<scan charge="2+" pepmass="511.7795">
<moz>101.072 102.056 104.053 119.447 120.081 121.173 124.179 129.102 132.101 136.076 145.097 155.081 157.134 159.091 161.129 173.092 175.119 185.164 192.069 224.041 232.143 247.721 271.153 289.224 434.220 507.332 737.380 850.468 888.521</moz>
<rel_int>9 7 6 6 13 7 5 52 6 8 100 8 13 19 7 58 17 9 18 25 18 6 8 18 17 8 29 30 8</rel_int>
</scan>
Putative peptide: TALDDAFK(+14.02)K
Confidence: moderate, 80%
Other candidates: none
Peak annotations: Imm-F = 120.081; y1-18 = 129.102; a2 = 145.097; b2-18 = 155.081; b2 = 173.092; y2 = 289.224; y4 = 507.332; y6 = 737.380; y7 = 850.468

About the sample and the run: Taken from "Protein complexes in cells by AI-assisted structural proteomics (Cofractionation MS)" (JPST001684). The biological material was derived from Bacillus subtilis subsp. subtilis str. 168. Sample details: strain: 168. Digestion protease: trypsin. Note that the instrument was Q Exactive.